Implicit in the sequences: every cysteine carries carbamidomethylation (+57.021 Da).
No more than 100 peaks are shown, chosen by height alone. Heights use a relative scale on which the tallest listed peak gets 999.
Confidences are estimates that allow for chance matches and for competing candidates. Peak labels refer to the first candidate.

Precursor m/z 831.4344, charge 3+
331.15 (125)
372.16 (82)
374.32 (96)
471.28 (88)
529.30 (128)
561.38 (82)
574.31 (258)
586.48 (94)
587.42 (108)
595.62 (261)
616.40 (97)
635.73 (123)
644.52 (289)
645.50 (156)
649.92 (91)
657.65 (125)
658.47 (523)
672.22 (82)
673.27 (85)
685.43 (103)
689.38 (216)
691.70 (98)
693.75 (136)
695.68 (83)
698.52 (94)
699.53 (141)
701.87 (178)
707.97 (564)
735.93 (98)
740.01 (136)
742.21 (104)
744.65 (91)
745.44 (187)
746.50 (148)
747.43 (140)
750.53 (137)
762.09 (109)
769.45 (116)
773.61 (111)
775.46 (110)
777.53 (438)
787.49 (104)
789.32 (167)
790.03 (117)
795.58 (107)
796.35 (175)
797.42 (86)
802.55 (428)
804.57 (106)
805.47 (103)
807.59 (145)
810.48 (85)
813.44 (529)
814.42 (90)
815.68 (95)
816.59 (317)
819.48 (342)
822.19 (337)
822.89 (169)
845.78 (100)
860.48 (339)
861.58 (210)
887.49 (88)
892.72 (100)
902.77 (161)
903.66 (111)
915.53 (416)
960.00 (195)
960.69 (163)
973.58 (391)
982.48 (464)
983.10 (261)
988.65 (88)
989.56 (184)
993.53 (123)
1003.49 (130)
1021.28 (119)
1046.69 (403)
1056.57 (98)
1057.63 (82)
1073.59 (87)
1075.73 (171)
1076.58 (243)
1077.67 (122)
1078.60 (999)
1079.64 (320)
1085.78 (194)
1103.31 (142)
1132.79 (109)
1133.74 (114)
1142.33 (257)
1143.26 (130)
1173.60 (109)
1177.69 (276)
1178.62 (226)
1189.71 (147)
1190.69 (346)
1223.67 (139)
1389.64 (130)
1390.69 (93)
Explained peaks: 574.31 = y6 | 689.38 = y7 +D | 802.55 = y8 +I | 915.53 = y9 +I | 1078.60 = y10 +Y | 1177.69 = y11 +V | 750.53 = y14 2+ +ANH | 982.48 = y18 2+ | 1046.69 = y19 2+ +K | 1103.31 = y20 2+ +I | 529.30 = b5 | 993.53 = b9 | 707.97 = b13 2+ | 789.32 = b14 2+ +Y | 902.77 = b16 2+ +II | 960.00 = b17 2+ +D | 988.65 = b18 2+ +G | 1073.59 = b20 2+ +AV | 860.48 = b8-H2O | 861.58 = b8-H2O 13C | 1079.64 = y10 13C
Call: SSLIKGEYDANHVYIIDGAVTAR (secure, 99%)
PTMs: none
Elemental formula: C110H174N30O36
Calculated mass: 2491.2707 Da
Explained intensity: 33%
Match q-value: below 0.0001
Source protein: Uncharacterized protein (NWMN_1190, A0A0H3K7T8)
Neutral mass: 2491.281 Da

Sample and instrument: Organism: Staphylococcus aureus subsp. aureus str. Newman. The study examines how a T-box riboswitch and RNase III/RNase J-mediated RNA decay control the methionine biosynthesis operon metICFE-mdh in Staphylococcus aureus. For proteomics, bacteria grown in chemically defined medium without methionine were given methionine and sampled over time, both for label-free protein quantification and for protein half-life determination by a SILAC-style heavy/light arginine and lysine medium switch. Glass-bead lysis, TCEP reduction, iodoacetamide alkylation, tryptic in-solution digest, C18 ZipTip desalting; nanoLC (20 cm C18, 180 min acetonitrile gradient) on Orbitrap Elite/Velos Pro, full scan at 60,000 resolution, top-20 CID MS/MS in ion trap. Experimental condition: strain: Newman; material: cells; medium: chemically defined medium without methionine; treatment: methionine addition after methionine deprivation; dose: 10 mM methionine; time: 240 min after methionine addition; method: Orbitrap Elite, label-free. Digested with trypsin. Fragmentation used: CID. Fragment tolerance: 0.5 m/z.